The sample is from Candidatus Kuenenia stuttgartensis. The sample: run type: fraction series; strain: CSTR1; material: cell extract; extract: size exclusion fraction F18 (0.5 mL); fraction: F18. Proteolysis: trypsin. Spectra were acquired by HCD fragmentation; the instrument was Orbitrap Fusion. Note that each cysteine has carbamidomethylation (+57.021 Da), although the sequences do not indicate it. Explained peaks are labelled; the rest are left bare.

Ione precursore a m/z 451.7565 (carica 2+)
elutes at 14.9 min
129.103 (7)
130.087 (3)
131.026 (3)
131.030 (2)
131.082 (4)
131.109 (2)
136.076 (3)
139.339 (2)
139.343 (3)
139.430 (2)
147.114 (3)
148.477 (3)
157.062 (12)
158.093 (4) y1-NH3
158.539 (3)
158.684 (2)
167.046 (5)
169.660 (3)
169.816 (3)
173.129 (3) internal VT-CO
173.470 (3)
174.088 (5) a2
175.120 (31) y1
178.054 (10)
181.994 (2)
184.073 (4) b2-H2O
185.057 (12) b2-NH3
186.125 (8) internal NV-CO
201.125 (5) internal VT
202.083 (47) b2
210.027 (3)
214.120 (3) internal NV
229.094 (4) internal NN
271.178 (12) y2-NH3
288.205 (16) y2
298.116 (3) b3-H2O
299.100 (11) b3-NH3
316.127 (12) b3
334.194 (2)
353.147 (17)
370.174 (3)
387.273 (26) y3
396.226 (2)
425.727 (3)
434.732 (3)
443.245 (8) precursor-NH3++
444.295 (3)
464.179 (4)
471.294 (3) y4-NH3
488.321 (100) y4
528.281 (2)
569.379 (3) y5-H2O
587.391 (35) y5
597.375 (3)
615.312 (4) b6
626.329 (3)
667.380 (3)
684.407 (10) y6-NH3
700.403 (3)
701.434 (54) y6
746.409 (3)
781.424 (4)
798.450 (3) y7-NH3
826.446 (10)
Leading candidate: SNNVTVIR
Chance of being right: 99%
Theoretical neutral mass: 901.4981 Da
Backbone bonds with an ion: 6 of 7
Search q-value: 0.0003
Residues the ladder does not order: S1-N2